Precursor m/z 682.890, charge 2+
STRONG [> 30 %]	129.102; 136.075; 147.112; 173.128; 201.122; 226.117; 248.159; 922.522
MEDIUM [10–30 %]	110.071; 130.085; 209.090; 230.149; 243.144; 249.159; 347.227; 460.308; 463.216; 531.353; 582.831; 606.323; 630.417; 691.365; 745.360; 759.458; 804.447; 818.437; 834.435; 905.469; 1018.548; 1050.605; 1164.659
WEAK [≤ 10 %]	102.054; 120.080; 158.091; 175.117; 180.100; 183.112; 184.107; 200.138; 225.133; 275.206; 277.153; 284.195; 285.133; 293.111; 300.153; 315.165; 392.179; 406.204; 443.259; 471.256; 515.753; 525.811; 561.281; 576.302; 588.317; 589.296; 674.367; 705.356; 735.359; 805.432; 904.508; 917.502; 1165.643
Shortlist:
1. SINKYEVAIVTK, almost certain
Monoisotopic mass: 1363.7711 Da
Intensity explained: 74%
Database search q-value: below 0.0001
Protein: Proteasome subunit beta (MEDL_16952, A0A8S3RB77)
Position in protein: 226-237
Taxon: Mytilus edulis
Order taken from the database: S1-I2
Peaks accounted for: imm(E) = 102.054, y1-H2O = 129.102, y1-NH3 = 130.085, imm(Y) = 136.075, y1 = 147.112, a2 = 173.128, b2-H2O = 183.112, b2 = 201.122, y2-H2O = 230.149, NK internal = 243.144, y2 = 248.159, VAI internal = 284.195, YE internal = 293.111, EVA internal = 300.153, b3 = 315.165, y3 = 347.227, YEV internal = 392.179, NKY internal = 406.204, b4 = 443.259, y4 = 460.308, YEVA internal = 463.216, y9++ = 525.811, y5 = 531.353, y10++ = 582.831, b5-H2O = 588.317, b5-NH3 = 589.296, b5 = 606.323, y6 = 630.417, b6 = 735.359, y7 = 759.458, b7 = 834.435, y8-H2O = 904.508, b8 = 905.469, y8 = 922.522, b9 = 1018.548, y9 = 1050.605, y10 = 1164.659

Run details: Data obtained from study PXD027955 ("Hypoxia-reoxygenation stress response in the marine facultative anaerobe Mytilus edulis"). The biological material was derived from Mytilus edulis. Sample details: material: digestive gland mitochondria; extract: phosphoprotein enrichment; treatment: hypoxia-reoxygenation (10 min anoxia, 15 min reoxygenation). Digestion of the proteins employed trypsin. Spectra from Q Exactive.